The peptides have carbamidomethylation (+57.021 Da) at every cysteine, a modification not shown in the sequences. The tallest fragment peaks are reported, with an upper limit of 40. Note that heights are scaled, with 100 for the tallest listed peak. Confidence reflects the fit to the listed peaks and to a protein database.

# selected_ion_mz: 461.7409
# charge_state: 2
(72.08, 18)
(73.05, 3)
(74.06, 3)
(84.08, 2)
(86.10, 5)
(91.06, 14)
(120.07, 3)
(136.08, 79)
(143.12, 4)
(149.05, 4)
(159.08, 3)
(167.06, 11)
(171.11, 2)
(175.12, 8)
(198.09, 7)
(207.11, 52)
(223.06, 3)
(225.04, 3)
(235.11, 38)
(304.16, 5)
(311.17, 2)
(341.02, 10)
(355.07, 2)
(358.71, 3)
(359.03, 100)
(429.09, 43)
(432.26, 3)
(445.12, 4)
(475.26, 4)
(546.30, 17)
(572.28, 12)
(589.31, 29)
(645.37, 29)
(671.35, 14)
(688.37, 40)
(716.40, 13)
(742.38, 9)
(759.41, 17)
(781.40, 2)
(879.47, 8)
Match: YAVNK[Carbamyl]ER - probable
Modified residues: carbamylation on K5
Theoretical neutral mass: 921.4668 Da
Backbone bonds with an ion: 6 of 6
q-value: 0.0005
From protein: D-amino acid dehydrogenase 1 (dadA1, Q9HTQ0)
Species: Pseudomonas aeruginosa
Residues the ladder does not order: none
What each peak is:
- 175.12: y1
- 304.16: y2
- 475.26: y3
- 589.31: y4
- 688.37: y5
- 759.41: y6
- 235.11: b2
- 572.28: y4-NH3
- 671.35: y5-NH3
- 742.38: y6-NH3
- 207.11: a2
- 143.12: int. AV-CO
- 171.11: int. AV
- 72.08: imm V
- 136.08: imm Y

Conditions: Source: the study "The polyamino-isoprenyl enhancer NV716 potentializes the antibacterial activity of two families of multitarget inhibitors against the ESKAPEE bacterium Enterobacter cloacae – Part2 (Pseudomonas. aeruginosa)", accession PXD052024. The sample was prepared from Pseudomonas aeruginosa BWHPSA046. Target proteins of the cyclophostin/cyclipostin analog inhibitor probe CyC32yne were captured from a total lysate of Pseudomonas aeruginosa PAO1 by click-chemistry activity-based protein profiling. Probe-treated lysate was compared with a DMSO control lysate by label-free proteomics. Recorded for this sample: strain: PAO1; material: total cell lysate; extract: streptavidin enrichment of desthiobiotin-clicked proteins. The protease used was trypsin. Mass spectrometer used: Q Exactive Plus. Peaks come from MaxQuant's processed lists, in which most multiply charged fragments are given as 1+.